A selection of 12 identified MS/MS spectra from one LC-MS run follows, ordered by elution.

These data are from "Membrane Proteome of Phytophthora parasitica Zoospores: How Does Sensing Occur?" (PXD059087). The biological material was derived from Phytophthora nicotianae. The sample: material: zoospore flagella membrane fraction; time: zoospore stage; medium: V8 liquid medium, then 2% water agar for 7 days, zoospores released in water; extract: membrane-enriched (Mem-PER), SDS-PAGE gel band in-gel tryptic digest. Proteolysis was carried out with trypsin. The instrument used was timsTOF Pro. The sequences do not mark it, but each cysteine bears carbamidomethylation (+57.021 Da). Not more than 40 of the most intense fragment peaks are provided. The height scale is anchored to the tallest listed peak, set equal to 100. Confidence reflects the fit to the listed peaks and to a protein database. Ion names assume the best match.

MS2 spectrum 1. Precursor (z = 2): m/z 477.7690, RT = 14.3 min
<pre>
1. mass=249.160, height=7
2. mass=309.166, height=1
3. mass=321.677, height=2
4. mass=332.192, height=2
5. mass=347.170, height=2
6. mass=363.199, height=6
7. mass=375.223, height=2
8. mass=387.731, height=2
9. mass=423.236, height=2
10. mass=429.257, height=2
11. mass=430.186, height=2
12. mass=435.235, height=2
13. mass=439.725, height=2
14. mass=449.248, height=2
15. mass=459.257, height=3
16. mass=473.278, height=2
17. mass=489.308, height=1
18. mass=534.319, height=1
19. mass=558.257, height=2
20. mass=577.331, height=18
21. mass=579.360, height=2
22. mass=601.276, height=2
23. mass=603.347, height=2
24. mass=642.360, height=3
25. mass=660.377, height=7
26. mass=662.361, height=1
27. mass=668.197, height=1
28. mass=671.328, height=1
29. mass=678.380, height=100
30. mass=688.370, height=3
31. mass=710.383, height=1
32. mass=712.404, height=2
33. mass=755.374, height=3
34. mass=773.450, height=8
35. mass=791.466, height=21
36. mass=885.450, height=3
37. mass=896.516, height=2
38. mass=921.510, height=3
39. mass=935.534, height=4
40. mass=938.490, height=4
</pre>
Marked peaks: 363.199: y3; 577.331: y5; 678.380: y6; 791.466: y7; 459.257: y4-NH3; 660.377: y6-H2O; 773.450: y7-H2O; 249.160: a2
Potential peptides:
1. YLTTISTR (0.98)
Measured neutral mass: 953.523 Da

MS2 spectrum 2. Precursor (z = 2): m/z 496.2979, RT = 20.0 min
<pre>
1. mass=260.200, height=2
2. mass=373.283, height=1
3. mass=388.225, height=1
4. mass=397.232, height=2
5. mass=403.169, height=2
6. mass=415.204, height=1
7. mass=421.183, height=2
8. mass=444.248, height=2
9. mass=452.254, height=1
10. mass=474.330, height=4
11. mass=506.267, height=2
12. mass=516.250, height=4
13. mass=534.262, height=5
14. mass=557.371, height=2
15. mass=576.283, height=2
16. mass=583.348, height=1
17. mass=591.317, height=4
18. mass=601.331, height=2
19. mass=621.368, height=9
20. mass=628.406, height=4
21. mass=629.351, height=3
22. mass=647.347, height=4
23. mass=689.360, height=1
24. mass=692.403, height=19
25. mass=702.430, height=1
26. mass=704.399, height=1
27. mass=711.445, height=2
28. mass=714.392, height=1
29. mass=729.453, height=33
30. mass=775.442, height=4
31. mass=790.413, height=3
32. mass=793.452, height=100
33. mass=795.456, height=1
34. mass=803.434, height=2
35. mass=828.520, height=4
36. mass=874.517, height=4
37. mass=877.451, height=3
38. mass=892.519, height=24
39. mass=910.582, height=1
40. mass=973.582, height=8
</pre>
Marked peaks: 260.200: y2; 373.283: y3; 474.330: y4; 621.368: y5; 692.403: y6; 793.452: y7; 397.232: y7++; 892.519: y8; 557.371: y5-CH4SO; 628.406: y6-CH4SO; 729.453: y7-CH4SO; 775.442: y7-H2O; 388.225: y7-H2O++; 828.520: y8-CH4SO; 874.517: y8-H2O; 714.392: b7-H2O
Potential peptides:
1. VVTAM[+15.9949]TLLK (0.99)
Measured neutral mass: 990.581 Da

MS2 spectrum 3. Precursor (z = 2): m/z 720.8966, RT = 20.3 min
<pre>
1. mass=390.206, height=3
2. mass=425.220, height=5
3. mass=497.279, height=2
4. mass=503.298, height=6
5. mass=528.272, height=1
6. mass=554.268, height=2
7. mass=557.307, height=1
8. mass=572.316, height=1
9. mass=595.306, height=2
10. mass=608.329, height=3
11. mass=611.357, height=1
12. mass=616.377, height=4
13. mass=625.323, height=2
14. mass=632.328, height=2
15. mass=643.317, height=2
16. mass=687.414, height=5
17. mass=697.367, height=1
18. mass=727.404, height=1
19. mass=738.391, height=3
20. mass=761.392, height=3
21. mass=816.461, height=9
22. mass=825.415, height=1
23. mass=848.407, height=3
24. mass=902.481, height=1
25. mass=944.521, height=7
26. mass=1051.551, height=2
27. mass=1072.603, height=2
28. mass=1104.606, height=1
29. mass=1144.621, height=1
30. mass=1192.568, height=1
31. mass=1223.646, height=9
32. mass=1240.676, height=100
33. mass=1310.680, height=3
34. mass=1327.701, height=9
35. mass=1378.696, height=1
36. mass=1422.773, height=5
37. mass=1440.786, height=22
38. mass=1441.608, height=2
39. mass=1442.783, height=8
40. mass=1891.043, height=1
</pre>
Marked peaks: 390.206: y3; 503.298: y4; 616.377: y5; 687.414: y6; 816.461: y7; 944.521: y8; 572.316: y10++; 1240.676: y11; 1327.701: y12; 497.279: b5; 625.323: b6; 825.415: b8; 528.272: y9-NH3++; 1223.646: y11-NH3; 1310.680: y12-NH3; 1440.786: precursor
Potential peptides:
1. LSPAQQEAILTNR (0.99)
Measured neutral mass: 1439.779 Da

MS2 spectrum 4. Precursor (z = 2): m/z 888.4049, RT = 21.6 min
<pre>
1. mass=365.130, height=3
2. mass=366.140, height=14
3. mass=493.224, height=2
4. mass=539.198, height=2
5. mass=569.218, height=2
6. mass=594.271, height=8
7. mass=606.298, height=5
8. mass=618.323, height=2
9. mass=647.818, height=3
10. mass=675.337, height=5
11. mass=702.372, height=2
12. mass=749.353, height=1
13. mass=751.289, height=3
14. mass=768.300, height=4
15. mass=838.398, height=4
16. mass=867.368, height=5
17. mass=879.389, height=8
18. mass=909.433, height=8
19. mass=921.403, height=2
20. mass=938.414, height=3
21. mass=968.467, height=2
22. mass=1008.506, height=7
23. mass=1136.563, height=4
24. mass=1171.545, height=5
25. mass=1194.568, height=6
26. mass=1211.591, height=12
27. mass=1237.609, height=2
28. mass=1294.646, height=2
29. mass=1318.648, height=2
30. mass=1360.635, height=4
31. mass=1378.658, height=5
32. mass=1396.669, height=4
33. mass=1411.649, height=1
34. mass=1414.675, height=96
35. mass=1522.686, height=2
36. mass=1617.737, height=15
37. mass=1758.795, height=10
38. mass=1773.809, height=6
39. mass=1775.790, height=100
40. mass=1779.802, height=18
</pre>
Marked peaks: 675.337: y6; 838.398: y7; 909.433: y8; 1008.506: y9; 1136.563: y10; 1237.609: y11; 365.130: b3; 539.198: b5; 768.300: b7; 867.368: b8; 938.414: b9; 879.389: precursor-H2O++; 1775.790: precursor
Potential peptides:
1. CGFSSTQVAYDEAVNK (0.90)
Measured neutral mass: 1774.795 Da

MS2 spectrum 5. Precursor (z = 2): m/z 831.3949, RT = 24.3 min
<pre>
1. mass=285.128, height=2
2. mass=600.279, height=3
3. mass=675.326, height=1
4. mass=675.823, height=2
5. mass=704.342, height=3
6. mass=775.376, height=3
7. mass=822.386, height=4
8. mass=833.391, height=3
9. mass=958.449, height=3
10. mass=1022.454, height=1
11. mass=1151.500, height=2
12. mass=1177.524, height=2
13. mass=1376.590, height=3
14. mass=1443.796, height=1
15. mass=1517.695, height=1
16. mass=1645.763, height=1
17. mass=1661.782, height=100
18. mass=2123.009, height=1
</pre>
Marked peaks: 704.342: y6; 775.376: y7; 1177.524: y10; 600.279: b5; 958.449: b8; 822.386: precursor-H2O++; 1661.782: precursor
Potential peptides:
1. HFTVDWTAPQSNMK (0.90)
Measured neutral mass: 1660.775 Da

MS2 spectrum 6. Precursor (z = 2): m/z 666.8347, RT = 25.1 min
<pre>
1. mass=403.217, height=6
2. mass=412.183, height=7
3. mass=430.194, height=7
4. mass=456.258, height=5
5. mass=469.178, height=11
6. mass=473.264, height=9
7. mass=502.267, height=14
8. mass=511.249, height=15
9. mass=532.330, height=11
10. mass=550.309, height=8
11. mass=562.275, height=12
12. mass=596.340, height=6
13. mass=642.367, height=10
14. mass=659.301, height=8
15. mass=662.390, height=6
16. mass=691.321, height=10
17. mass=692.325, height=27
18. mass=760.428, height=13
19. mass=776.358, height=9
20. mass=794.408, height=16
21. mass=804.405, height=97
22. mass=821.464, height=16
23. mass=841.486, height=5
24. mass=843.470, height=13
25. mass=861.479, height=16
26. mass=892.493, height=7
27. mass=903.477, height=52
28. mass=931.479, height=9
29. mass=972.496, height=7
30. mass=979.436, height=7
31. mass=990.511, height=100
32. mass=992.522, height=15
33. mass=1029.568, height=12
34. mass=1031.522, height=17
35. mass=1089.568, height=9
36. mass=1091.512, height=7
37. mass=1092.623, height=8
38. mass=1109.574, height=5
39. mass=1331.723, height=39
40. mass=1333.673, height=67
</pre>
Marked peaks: 562.275: y4; 691.321: y5; 804.405: y6; 903.477: y7; 990.511: y8; 1089.568: y9; 430.194: b5; 972.496: y8-H2O; 412.183: b5-H2O; 511.249: b6-H2O
Potential peptides:
1. GADVSVIECNLR (0.99)
Measured neutral mass: 1331.655 Da

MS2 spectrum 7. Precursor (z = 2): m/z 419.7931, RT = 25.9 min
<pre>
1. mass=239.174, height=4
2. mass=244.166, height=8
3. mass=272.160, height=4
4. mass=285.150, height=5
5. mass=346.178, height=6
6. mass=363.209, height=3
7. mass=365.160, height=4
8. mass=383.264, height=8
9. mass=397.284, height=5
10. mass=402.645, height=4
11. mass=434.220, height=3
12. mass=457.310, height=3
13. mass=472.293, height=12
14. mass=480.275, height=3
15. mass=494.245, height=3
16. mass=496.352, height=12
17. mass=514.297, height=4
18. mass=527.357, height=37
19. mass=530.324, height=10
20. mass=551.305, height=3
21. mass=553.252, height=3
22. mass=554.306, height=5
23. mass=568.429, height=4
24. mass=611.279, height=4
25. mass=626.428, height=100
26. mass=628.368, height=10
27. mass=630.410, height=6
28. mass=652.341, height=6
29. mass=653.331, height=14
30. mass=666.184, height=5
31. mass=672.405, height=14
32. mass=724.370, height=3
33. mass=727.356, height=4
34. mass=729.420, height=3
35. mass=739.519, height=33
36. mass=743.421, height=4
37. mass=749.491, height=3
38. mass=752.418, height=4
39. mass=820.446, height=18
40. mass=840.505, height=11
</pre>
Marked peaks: 244.166: y2; 527.357: y5; 626.428: y6; 739.519: y7; 383.264: b4; 496.352: b5; 397.284: internal-LVAL
Potential peptides:
1. VLVALVPK (0.99)
Measured neutral mass: 837.572 Da

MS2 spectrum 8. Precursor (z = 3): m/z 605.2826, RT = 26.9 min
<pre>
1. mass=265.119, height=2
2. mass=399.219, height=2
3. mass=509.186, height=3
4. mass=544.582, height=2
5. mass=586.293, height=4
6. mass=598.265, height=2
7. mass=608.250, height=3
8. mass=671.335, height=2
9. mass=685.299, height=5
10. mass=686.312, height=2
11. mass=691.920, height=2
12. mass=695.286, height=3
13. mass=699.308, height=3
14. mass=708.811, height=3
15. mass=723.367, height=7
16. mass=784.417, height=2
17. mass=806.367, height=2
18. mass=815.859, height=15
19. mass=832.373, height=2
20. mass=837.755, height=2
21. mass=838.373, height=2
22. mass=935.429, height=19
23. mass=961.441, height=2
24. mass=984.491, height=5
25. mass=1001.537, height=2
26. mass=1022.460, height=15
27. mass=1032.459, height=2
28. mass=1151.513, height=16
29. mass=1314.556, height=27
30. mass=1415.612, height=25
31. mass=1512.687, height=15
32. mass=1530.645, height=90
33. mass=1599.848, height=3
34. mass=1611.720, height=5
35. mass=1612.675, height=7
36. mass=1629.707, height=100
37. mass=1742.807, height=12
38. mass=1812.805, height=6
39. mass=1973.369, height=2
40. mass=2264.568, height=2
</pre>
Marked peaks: 586.293: y4; 838.373: y6; 935.429: y7; 1022.460: y8; 1151.513: y9; 1314.556: y10; 1415.612: y11; 1530.645: y12; 1629.707: y13; 1742.807: y14; 399.219: b4; 699.308: y11-H2O++; 1611.720: y13-H2O; 1612.675: y13-NH3; 265.119: internal-TY; 509.186: internal-DTYE
Potential peptides:
1. ALVDTYESPDHYFEK (0.99)
Measured neutral mass: 1812.826 Da

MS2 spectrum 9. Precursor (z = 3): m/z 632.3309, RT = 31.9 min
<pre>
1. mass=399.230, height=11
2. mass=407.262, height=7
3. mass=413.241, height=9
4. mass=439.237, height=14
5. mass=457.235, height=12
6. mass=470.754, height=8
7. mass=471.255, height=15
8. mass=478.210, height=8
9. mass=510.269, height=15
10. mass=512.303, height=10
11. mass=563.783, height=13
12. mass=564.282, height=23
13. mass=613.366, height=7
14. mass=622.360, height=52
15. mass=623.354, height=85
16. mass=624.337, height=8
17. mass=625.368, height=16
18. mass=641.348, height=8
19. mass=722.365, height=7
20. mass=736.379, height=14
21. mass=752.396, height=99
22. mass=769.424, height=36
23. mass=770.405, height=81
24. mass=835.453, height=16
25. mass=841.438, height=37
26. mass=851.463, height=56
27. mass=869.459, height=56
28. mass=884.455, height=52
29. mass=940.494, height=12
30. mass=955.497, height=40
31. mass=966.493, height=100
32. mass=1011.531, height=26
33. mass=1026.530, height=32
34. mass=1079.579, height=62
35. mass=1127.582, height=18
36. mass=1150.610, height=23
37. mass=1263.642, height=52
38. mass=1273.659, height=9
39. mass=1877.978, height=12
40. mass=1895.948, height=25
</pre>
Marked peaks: 622.360: y6; 769.424: y7; 884.455: y8; 955.497: y9; 1026.530: y10; 869.459: b7; 940.494: b8; 470.754: b8++; 1011.531: b9; 563.783: b10++; 752.396: y7-NH3
Potential peptides:
1. KLDHEFVAADFGSAIFK (0.90)
Measured neutral mass: 1893.971 Da
Likely also present: LALDVEIATYR (2+), giving 413.241: b4; 510.269: y4; 623.354: y5; 851.463: y7; 966.493: y8; 1079.579: y9; 1150.610: y10

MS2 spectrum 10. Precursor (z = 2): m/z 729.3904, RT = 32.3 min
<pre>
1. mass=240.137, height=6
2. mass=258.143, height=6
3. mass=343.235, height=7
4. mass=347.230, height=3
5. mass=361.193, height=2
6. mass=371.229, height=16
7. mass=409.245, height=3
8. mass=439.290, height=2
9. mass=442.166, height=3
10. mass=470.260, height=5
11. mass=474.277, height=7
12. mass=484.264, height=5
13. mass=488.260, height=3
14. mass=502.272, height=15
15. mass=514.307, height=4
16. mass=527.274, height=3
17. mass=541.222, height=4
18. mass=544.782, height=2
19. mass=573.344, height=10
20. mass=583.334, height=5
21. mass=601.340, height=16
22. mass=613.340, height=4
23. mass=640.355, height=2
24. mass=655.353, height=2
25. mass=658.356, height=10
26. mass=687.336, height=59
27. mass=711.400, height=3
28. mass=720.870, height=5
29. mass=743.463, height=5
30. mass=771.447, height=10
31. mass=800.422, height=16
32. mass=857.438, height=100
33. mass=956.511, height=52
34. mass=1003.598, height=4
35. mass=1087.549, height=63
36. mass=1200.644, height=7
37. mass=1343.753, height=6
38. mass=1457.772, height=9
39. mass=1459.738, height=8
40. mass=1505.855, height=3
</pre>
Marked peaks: 687.336: y6; 800.422: y7; 857.438: y8; 956.511: y9; 1087.549: y10; 1200.644: y11; 258.143: b3; 371.229: b4; 502.272: b5; 601.340: b6; 658.356: b7; 771.447: b8; 240.137: b3-H2O; 484.264: b5-H2O; 583.334: b6-H2O; 640.355: b7-H2O; 343.235: a4; 474.277: a5; 573.344: a6; 720.870: precursor-NH3++; 1457.772: precursor
Potential peptides:
1. GSLIMVGLPNDDVK (0.90)
Measured neutral mass: 1456.766 Da

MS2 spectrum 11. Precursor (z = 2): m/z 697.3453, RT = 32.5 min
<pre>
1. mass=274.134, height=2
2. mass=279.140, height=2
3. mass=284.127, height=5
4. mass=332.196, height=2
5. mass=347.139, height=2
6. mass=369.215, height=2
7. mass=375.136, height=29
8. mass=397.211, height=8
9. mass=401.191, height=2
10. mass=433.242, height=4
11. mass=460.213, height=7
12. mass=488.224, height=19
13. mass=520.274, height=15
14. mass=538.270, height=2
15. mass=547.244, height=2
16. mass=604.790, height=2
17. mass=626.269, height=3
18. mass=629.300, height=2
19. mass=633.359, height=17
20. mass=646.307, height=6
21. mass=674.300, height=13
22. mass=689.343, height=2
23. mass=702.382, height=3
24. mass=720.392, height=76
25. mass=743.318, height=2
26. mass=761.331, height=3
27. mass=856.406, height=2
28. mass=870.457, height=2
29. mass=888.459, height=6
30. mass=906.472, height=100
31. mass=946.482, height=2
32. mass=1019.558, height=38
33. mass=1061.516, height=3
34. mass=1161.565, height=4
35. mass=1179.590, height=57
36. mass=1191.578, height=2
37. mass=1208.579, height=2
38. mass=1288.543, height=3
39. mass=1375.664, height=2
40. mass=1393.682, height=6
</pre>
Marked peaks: 332.196: y4; 433.242: y5; 520.274: y6; 633.359: y7; 720.392: y8; 906.472: y9; 1019.558: y10; 1179.590: y11; 375.136: b3; 488.224: b4; 674.300: b5; 761.331: b6; 702.382: y8-H2O; 888.459: y9-H2O; 743.318: b6-H2O; 856.406: b7-H2O; 347.139: a3; 646.307: a5; 1393.682: precursor
Potential peptides:
1. DVCLWSLSTGGAK (0.99)
Measured neutral mass: 1392.676 Da

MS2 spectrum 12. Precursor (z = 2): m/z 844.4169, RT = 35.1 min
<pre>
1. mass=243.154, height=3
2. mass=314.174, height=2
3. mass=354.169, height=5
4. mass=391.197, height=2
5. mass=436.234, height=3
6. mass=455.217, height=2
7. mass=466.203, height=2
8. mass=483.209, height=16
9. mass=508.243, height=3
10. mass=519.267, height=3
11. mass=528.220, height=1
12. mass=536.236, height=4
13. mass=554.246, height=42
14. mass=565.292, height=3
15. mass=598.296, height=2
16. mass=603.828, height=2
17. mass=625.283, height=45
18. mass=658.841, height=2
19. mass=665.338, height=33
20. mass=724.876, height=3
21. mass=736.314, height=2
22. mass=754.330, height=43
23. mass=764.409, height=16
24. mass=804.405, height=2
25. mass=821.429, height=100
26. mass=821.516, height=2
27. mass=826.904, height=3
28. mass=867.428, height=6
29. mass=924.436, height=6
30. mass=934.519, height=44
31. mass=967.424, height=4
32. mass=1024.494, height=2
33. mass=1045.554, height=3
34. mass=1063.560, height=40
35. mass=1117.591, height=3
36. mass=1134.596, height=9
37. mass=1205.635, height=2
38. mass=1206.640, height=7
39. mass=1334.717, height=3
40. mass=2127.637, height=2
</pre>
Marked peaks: 436.234: y3; 665.338: y5; 764.409: y6; 821.429: y7; 934.519: y8; 1063.560: y9; 1134.596: y10; 1205.635: y11; 354.169: b3; 483.209: b4; 554.246: b5; 625.283: b6; 754.330: b7; 867.428: b8; 924.436: b9; 804.405: y7-NH3; 1045.554: y9-H2O; 658.841: y12-H2O++; 536.236: b5-H2O; 736.314: b7-H2O; 455.217: a4; 314.174: internal-LEA
Potential peptides:
1. [-17.0265]-QELEAAEIGVTQFNR (0.99)
Measured neutral mass: 1686.819 Da